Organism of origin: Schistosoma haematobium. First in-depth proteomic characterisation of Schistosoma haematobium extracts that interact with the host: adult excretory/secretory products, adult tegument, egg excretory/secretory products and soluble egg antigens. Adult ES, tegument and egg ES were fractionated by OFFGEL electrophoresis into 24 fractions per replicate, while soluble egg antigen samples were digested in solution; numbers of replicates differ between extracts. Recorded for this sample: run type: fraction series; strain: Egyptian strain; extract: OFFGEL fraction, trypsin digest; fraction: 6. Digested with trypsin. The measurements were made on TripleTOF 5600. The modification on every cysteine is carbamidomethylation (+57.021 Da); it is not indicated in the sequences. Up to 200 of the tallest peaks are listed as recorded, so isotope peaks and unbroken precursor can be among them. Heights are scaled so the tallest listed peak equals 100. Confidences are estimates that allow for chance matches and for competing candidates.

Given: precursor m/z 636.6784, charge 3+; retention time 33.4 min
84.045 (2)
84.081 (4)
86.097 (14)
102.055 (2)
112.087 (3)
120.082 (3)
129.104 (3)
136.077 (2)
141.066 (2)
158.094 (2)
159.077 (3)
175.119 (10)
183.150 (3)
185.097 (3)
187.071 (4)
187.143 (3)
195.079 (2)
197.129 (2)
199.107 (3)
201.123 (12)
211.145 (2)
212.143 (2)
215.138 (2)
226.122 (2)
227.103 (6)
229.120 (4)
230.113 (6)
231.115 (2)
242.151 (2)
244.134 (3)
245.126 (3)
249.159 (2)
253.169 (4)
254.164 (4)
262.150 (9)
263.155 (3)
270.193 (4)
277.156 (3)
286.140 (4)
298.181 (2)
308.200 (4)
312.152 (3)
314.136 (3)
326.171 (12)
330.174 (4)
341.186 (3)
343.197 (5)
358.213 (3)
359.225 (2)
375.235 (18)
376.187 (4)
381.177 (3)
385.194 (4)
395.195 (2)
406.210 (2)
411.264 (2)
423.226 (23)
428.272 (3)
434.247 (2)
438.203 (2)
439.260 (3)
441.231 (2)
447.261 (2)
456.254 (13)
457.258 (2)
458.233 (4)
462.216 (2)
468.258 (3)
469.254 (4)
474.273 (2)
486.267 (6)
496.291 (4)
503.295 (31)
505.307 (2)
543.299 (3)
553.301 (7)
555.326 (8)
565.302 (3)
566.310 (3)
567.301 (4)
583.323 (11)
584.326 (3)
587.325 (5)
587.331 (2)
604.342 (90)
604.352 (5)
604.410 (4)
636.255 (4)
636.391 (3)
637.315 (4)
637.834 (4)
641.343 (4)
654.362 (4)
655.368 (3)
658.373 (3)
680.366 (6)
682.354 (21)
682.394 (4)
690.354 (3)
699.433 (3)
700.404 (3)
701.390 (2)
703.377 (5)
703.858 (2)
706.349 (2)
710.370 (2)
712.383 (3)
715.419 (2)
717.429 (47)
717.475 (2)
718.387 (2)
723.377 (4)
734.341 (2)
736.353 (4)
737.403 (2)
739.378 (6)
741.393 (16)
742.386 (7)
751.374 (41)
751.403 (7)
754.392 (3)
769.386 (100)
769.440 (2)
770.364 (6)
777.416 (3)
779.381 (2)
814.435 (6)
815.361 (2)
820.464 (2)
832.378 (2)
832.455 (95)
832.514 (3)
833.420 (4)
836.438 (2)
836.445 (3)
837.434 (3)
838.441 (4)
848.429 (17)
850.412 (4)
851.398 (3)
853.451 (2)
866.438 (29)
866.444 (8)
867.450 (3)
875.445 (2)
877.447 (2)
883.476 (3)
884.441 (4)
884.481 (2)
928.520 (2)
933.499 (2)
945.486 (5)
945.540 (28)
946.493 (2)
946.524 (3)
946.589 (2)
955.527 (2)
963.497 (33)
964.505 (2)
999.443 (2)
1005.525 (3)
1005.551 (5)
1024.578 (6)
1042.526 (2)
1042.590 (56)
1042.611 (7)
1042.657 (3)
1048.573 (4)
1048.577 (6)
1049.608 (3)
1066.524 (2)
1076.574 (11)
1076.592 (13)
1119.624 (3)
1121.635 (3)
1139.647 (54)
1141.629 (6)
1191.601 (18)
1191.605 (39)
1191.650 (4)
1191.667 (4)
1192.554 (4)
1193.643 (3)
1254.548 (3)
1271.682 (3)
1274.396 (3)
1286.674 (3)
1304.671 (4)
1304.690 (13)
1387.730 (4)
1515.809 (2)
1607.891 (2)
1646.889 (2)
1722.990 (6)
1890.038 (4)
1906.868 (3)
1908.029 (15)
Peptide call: GELRPESPPLDITQLSR
Chance of being right: 0.99
Elemental formula: C82H138N24O28; Theoretical neutral mass: 1907.0112 Da; Precursor mass error: +1.1 ppm; Matched intensity: 70%; Bond coverage: 14 of 16; Stretches of unproven order: G1-E2, L3-R4
Labelled peaks:
175.119: y1
262.150: y2
375.235: y3
503.295: y4
604.342: y5
717.429: y6
832.455: y7
945.540: y8
1042.590: y9
1139.647: y10
187.071: b2
456.254: b4
277.156: b5++
682.354: b6
769.386: b7
385.194: b7++
866.438: b8
963.497: b9
1076.574: b10
1191.601: b11
1304.690: b12
703.377: b13++
1646.889: b15
158.094: y1-NH3
245.126: y2-NH3
358.213: y3-NH3
486.267: y4-NH3
700.404: y6-NH3
814.435: y7-H2O
928.520: y8-NH3
1024.578: y9-H2O
1121.635: y10-H2O
751.374: b7-H2O
376.187: b7-H2O++
848.429: b8-H2O
945.486: b9-H2O
1286.674: b12-H2O
1387.730: b13-H2O
159.077: a2
654.362: a6
741.393: a7
838.441: a8
1048.577: a10
1908.029: prec
183.150: internal-PL-CO
187.143: internal-IT-CO
197.129: internal-IT-H2O
199.107: internal-PE-CO
201.123: internal-LS
211.145: internal-PL
215.138: internal-IT
227.103: internal-PE
229.120: internal-LD
230.113: internal-TQ
242.151: internal-QL
254.164: internal-RP
270.193: internal-LR
308.200: internal-PPL
314.136: internal-PES
326.171: internal-PLD
343.197: internal-ITQ
423.226: internal-PPLD
439.260: internal-PLDI
458.233: internal-DITQ
496.291: internal-ELRP
84.045: immonium E-H2O
86.097: immonium L/I
102.055: immonium E
112.087: immonium R-NH3
231.115: internal-TQ iso1
263.155: y2 iso1
457.258: b4 iso1
742.386: a7 iso1
867.450: b8 iso1
946.493: b9-H2O iso1
964.505: b9 iso1